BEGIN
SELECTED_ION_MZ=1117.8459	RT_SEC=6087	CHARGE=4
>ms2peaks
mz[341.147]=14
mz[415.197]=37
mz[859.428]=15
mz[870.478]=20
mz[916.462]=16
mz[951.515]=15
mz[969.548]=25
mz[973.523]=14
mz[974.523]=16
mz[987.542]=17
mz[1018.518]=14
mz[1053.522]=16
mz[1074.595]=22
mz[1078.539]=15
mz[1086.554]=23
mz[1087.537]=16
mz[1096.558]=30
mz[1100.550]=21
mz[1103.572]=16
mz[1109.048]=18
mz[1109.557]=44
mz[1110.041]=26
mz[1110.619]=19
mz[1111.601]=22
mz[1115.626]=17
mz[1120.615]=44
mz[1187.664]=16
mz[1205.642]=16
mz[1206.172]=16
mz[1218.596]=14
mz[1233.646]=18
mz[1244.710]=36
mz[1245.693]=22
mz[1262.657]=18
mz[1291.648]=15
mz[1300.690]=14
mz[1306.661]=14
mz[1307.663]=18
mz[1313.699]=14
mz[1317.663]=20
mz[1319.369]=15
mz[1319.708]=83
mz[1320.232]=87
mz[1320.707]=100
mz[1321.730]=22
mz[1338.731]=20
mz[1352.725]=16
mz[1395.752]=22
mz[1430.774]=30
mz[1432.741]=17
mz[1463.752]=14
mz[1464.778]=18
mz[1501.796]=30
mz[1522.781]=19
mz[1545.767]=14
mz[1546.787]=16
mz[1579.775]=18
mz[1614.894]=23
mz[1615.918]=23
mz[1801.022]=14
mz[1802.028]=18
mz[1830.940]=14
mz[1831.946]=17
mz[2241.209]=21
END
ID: WVEVGNSGVFRPEM[Oxidation]LLPMGLPENVSVIAWGLSLERPTMIK
Posterior probability: 90%
Molecular formula: C203H323N51O56S3 | Monoisotopic mass: 4467.3157 Da | Observed mass: 4467.354 Da | Order not fixed by the main ion series: W1-E3, V4-L15, P17-M18, G19-L20, P21-V24, S25-V26, S32-K40
Peaks accounted for: 341.147 [internal-PEN], 415.197 [b3+], 859.428 [b15++], 969.548 [y8-H2O+], 1074.595 [y9+], 1111.601 [y20-H2O++], 1120.615 [y20++], 1187.664 [y10+], 1205.642 [y22++], 1244.710 [y11+], 1262.657 [y23-NH3++], 1319.708 [y24++], 1430.774 [y12+], 1501.796 [y13+], 1614.894 [y14+], 1801.022 [y16+], 1802.028 [y16+ M+1], 1830.940 [b16+], 1831.946 [b16+ M+1]

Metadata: The sample analysed here came from Homo sapiens. The sample: material: cells; extract: anti-Flag immunoprecipitation. The protease here was trypsin. For these measurements the instrument was Q Exactive HF and fragmentation was done by HCD.